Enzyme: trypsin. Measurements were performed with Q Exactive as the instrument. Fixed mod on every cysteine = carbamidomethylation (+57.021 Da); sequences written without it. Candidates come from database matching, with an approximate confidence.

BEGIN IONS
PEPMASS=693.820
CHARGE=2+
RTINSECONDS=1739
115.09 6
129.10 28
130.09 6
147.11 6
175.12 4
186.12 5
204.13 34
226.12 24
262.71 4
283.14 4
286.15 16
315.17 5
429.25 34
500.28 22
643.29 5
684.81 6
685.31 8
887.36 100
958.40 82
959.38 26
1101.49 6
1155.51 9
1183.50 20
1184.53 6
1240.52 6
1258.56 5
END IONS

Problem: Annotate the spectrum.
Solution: y(1) +K 147.11, y(2) +G 204.13, y(4) +PQ 429.25, y(5) +A 500.28, y(10) 1101.49, b(2) +[+42.0106]-SR 286.15, b(5) +PME 643.29, b(7) +ED 887.36, b(8) +A 958.40, b(10) +PQ 1183.50, y(1)-H2O 129.10, y(1)-NH3 130.09, y(2)-H2O 186.12, y(3)-NH3 315.17, a(10) 1155.51, parent-H2O(2+) 684.81, int. PQ 226.12, int. PQG 283.14, parent-H2O(2+) M+1 685.31

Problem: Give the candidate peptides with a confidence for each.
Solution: [+42.0106]-SRPMEEDAPQGK
Reliability: very strong, 99%